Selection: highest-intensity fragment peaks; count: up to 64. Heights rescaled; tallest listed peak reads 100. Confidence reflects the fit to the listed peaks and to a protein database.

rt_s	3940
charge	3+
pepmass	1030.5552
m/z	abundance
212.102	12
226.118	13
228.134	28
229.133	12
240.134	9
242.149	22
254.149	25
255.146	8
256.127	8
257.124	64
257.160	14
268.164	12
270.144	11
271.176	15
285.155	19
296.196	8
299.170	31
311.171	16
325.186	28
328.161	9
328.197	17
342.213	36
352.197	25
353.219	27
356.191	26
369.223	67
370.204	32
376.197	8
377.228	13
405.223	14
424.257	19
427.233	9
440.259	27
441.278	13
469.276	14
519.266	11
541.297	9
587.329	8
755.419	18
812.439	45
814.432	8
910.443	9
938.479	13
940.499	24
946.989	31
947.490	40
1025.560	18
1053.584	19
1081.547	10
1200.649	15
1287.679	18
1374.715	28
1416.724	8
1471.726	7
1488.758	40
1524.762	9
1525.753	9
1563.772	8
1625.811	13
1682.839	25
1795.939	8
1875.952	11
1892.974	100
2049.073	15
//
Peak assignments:
ion	m/z
y3	369.223
y4	440.259
y5	587.329
y7	755.419
y8	812.439
y9	940.499
y10	1053.584
y11	1200.649
y12	1287.679
y13	1374.715
y14	1488.758
y15	1625.811
y16	1682.839
y18	1892.974
y18 2+	946.989
y20	2049.073
b3	242.149
b4	299.170
b5	370.204
b6	469.276
y2-NH3	255.146
y14-NH3	1471.726
y18-NH3	1875.952
y18-NH3 2+	938.479
b5-H2O	352.197
a4	271.176
a5	342.213
a6	441.278
int. GPA	226.118
int. LGG	228.134
int. GVP	254.149
int. PLG	268.164
int. GGAV	285.155
int. PLGH	405.223
int. PLGHN	519.266
y18 2+ iso1	947.490
Suggested sequence: ALGGAVATSSLLGVPLGHNSSFLQGPAFAPPR (prob. 0.99)
Modifications: none | Formula: C140H221N39O40 | Theoretical neutral mass: 3088.6458 Da | Mass error: -0.7 ppm | Share of listed intensity explained: 69% | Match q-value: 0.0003 | Stretches of unproven order: A1-G3, A7-L12, G13-V14, P15-L16, P26-A27, P30-R32

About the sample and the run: Proteins were cut into peptides with trypsin. Frag. method: HCD.